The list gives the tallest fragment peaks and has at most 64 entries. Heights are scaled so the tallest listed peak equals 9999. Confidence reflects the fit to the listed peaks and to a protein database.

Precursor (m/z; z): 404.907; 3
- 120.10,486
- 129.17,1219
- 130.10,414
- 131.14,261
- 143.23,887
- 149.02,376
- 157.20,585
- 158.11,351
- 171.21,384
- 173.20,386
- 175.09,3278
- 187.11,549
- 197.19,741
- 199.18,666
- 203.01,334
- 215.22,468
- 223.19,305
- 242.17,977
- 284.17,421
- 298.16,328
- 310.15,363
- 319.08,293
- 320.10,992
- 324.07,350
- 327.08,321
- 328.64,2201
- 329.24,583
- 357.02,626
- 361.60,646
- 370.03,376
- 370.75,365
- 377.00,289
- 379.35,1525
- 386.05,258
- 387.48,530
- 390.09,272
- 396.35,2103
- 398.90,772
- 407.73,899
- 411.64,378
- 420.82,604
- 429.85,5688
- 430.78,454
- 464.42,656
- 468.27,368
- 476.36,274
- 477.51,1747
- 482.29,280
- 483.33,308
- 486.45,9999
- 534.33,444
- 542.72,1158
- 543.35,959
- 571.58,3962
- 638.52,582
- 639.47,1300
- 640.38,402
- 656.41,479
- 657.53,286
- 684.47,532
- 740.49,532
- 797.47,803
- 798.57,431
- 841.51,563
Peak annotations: 175.09 -> y1 +R, 656.41 -> y5, 328.64 -> y5^2, 379.35 -> y6^2 +T, 429.85 -> y7^2 +T, 486.45 -> y8^2 +L, 542.72 -> y9^2 +L, 571.58 -> y10^2 +G, 129.17 -> b2 +AG, 242.17 -> b3 +L, 639.47 -> y5-NH3, 477.51 -> y8-H2O^2, 320.10 -> y5-H2O^2 or y5-NH3^2, 640.38 -> y5-NH3 iso1
Putative IDs:
1. AGLLTTPLRDR (99%)
Modifications: none; Chemical formula: C52H93N17O16; Backbone bonds with an ion: 7 of 10; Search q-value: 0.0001; Taxon: Methylorubrum extorquens; Neutral mass: 1211.699 Da; Residues the ladder does not order: P7-D10

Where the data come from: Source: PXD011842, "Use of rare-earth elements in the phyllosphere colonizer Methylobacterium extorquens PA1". Sample origin: Methylorubrum extorquens PA1. Recorded for this sample: strain: PA1; material: bacterial cells; setting: in planta (Arabidopsis thaliana phyllosphere). Proteolysis was carried out with trypsin. Data were collected with HCD fragmentation on Orbitrap Fusion. The fragment scans are low resolution (about ±0.5 m/z).